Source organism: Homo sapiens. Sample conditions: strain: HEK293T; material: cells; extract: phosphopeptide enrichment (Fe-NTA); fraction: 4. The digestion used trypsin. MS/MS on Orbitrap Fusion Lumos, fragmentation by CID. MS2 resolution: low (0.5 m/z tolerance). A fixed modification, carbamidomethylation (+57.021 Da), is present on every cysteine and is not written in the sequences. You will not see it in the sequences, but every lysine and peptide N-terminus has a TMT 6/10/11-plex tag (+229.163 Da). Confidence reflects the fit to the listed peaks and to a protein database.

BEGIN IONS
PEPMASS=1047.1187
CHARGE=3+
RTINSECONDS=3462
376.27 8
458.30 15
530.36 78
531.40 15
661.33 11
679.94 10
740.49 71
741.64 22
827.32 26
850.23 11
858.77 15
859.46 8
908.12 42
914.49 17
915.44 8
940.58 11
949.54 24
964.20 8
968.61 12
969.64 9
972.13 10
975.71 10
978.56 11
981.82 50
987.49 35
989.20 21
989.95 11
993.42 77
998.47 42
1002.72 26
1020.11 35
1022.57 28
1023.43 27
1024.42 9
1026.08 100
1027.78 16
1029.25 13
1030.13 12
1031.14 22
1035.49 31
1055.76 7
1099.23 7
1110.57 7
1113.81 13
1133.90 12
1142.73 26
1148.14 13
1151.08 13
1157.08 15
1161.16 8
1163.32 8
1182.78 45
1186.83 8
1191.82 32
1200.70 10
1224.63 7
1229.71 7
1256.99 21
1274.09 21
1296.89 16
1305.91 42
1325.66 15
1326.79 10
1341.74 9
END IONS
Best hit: LDSSEM(+15.99)DHS(+79.97)ENEDYTM(+15.99)SSPLPGK (0.50) / LDSS(+79.97)EM(+15.99)DHSENEDYTM(+15.99)SSPLPGK (0.25) / LDS(+79.97)SEM(+15.99)DHSENEDYTM(+15.99)SSPLPGK (0.20)
Protein match: Sister chromatid cohesion protein PDS5 homolog B (PDS5B, Q9NTI5)
Protein positions: 1174-1196
Organism: Homo sapiens
Peak assignments for the leading candidate: y1 376.27, b2 458.30, y3 530.36, y3 isotope 531.40, b10-H3PO4++ 679.94, y5 740.49, y5 isotope 741.64, b12++ 850.23, b13-H3PO4++ 858.77, b13++ 908.12, y7 914.49, y7 isotope 915.44, b14-H3PO4++ 940.58, b14++ 989.20, b17++ 1157.08, b18++ 1200.70, b20-H3PO4++ 1256.99, b20++ 1305.91, y10 1325.66, y10 isotope 1326.79, y21++ 1341.74